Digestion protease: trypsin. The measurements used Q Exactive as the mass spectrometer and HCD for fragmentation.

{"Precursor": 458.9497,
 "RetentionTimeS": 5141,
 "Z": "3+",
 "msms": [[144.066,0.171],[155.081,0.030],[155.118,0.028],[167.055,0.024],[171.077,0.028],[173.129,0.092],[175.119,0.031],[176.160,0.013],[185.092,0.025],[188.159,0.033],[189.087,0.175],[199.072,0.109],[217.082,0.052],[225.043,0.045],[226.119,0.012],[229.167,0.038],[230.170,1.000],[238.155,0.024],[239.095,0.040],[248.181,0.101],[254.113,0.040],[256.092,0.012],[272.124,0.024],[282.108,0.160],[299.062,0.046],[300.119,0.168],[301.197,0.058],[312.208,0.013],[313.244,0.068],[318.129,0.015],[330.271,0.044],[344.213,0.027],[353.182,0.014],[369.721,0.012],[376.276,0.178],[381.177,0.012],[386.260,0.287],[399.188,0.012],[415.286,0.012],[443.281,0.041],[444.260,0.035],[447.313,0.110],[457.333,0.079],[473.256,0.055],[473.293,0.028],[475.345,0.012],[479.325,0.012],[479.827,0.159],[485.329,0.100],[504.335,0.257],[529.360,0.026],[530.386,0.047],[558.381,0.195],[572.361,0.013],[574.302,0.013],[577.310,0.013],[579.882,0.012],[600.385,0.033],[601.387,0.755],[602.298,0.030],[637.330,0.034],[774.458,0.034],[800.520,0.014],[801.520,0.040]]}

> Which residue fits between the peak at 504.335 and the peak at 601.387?
The difference is 97.052, which corresponds to proline (P), residue mass 97.053.

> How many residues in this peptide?
Residues: 9.

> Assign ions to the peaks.
376.276 y1 +K[TMT6plex]
447.313 y2 +A
504.335 y3 +G
601.387 y4 +P
301.197 y4++
479.827 y5++ +K[TMT6plex]
529.360 y6++ +V
579.882 y7++ +T
217.082 b2 +DT
318.129 b3 +T
774.458 b5 +VK[TMT6plex]
199.072 b2-H2O
300.119 b3-H2O
399.188 b4-H2O
189.087 a2
226.119 int PGA
558.381 int TVK[TMT6plex]
230.170 intact tag

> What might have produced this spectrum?
DTTVK[TMT6plex]PGAK[TMT6plex] (0.99)

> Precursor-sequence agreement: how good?
By calculation the m/z is 458.9501, which means an error of -0.8 ppm.

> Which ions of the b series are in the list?
b2, b3 and b5.

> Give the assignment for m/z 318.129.
The peak at m/z 318.129 belongs to b3, i.e. the first 3 residues (DTT), charge 1+.